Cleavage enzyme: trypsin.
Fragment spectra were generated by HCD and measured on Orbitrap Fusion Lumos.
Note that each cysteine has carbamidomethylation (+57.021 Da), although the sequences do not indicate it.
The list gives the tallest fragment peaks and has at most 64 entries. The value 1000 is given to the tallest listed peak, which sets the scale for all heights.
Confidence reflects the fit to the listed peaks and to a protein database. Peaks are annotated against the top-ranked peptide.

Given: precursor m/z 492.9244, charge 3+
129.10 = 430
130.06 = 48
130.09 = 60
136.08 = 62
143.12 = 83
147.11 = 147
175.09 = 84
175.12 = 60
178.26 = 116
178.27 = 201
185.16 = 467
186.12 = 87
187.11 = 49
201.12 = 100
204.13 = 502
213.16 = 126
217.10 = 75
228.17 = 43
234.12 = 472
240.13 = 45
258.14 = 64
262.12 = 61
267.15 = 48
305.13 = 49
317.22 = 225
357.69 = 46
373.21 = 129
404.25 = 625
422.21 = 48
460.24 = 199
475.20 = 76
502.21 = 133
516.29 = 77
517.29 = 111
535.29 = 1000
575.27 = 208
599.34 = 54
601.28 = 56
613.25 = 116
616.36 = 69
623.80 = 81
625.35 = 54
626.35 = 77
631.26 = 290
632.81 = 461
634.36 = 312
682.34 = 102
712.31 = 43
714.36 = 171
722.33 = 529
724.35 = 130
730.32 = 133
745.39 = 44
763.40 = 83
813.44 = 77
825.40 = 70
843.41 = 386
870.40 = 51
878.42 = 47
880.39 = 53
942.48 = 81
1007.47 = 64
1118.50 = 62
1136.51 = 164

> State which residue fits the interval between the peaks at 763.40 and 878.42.
For a gap of 115.02, the match is aspartate (D), with residue mass 115.03.

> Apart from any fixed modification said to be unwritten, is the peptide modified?
Nope.

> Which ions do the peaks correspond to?
129.10: y_1-H2O
130.09: y_1-NH3
147.11: y_1
185.16: a_2
186.12: y_2-H2O
187.11: y_2-NH3
201.12: SL internal
204.13: y_2
213.16: b_2
228.17: VK internal
240.13: KE-H2O internal
258.14: KE internal
317.22: y_3
357.69: b_6(2+)
404.25: y_4
422.21: b_7(2+)
502.21: KEED internal
535.29: y_5
599.34: b_5
623.80: y_11-H2O(2+)
632.81: y_11(2+)
634.36: y_6
682.34: y_12(2+)
714.36: b_6
745.39: y_7-H2O
763.40: y_7
825.40: b_7-H2O
843.41: b_7
878.42: y_8
942.48: b_8
1007.47: y_9
1118.50: y_10-H2O
1136.51: y_10

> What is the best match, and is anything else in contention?
LVKEEDEVMSLGK, probability 0.99
Likely also present: NFFDSPEK, 2+, precursor 492.23. Ions: b_2 262.12, y_3 373.21, y_4 460.24, y_5 575.27, y_6 722.33